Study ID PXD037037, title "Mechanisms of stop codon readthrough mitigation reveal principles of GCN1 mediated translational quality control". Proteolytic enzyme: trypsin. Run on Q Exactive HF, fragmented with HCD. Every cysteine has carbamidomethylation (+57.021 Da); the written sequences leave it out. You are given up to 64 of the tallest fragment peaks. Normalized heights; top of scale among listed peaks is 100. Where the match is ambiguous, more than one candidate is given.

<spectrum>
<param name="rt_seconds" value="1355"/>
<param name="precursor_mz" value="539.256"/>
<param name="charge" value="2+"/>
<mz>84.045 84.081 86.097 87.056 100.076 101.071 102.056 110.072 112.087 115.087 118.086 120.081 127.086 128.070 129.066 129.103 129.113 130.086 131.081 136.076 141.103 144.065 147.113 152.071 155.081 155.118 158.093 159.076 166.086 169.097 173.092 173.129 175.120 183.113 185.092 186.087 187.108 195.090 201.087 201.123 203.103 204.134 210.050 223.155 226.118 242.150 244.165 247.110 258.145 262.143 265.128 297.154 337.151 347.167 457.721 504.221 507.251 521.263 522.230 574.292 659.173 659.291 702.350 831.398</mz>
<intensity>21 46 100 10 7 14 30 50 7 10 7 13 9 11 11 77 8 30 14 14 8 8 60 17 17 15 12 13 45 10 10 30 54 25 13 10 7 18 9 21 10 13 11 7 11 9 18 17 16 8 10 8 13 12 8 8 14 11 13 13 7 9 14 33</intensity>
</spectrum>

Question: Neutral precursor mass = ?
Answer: Neutral mass: 1076.497 Da; formula: (m/z − 1.00728) × 2.

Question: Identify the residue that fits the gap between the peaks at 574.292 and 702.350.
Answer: Difference 128.058, in line with glutamine (Q) (residue mass 128.059).

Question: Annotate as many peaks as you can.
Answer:
175.120,y1 +R
347.167,y3 +GD
574.292,y5 +NL
702.350,y6 +Q
831.398,y7 +E
247.110,b2 +VM[+15.9949]
158.093,y1-NH3
183.113,b2-CH4SO
507.251,prec-CH4SO 2+
84.045,immonium E-H2O
86.097,immonium L/I
87.056,immonium N
101.071,immonium Q
102.056,immonium E
112.087,immonium R-NH3
129.113,immonium R

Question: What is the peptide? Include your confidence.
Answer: {"VM[+15.9949]EQNLGDR": "99%"}

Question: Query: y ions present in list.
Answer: y1, y3, y5, y6 and y7.

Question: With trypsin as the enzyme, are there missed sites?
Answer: None were missed.

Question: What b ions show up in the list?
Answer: b2.

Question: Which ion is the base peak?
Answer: The signal at m/z 86.097 is annotated immonium L/I: the immonium ion of leucine or isoleucine.